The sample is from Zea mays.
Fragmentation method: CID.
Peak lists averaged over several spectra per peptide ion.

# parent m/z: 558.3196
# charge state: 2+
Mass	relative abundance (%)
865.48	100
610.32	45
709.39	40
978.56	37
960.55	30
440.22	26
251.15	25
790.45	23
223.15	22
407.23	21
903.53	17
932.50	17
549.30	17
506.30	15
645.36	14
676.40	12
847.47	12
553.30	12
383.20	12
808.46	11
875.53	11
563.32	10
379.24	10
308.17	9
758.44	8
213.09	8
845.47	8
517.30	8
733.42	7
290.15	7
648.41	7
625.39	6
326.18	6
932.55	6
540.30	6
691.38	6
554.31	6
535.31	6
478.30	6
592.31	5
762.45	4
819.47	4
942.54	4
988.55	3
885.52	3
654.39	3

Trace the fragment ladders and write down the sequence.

The neutral mass is 1114.625 Da for the 2+ precursor at m/z 558.3196.

y series, reading in from the C-terminus, initial value water plus a proton (19.018):
y2 213.09: +194.07 = maybe G + H; order not shown
y3 326.18: +113.09 = L/I
y4 383.20: +57.02 = G
y5 440.22: +57.02 = G
y6 553.30: +113.08 = L/I
y7 610.32: +57.02 = G
y8 709.39: +99.07 = V
y9 808.46: +99.07 = V
y10 865.48: +57.02 = G
y11 978.56: +113.08 = L/I
What is left from the last y ion to MH+: 137.07 = H

The b ions, taken from the N-terminus, build up from a proton (1.007):
b2 251.15: +250.14 = maybe H + L/I; order not shown
b3 308.17: +57.02 = G
b4 407.23: +99.06 = V
b5 506.30: +99.07 = V
b6 563.32: +57.02 = G
b7 676.40: +113.08 = L/I
b8 733.42: +57.02 = G
b9 790.45: +57.03 = G
b10 903.53: +113.08 = L/I
b11 960.55: +57.02 = G
How far from the last b ion to MH+ minus water? 137.07 = H

The matching sequence is HIGVVGLGGLGH, which has a calculated mass of 1114.625 Da. Note that the steps do not separate L from I.

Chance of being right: 85%
Alternatives: HLGVVGLGGLGH 15%
Identified fragments for the leading candidate: 213.09 (y2) | 223.15 (a2) | 251.15 (b2) | 290.15 (b3-H2O) | 308.17 (b3) | 326.18 (y3) | 379.24 (a4) | 383.20 (y4) | 407.23 (b4) | 440.22 (y5) | 478.30 (a5) | 506.30 (b5) | 549.30 (parent-H2O^2) | 553.30 (y6) | 563.32 (b6) | 610.32 (y7) | 648.41 (a7) | 676.40 (b7) | 709.39 (y8) | 733.42 (b8) | 762.45 (a9) | 790.45 (b9) | 808.46 (y9) | 865.48 (y10) | 875.53 (a10) | 885.52 (b10-H2O) | 903.53 (b10) | 932.55 (a11) | 942.54 (b11-H2O) | 960.55 (b11) | 978.56 (y11)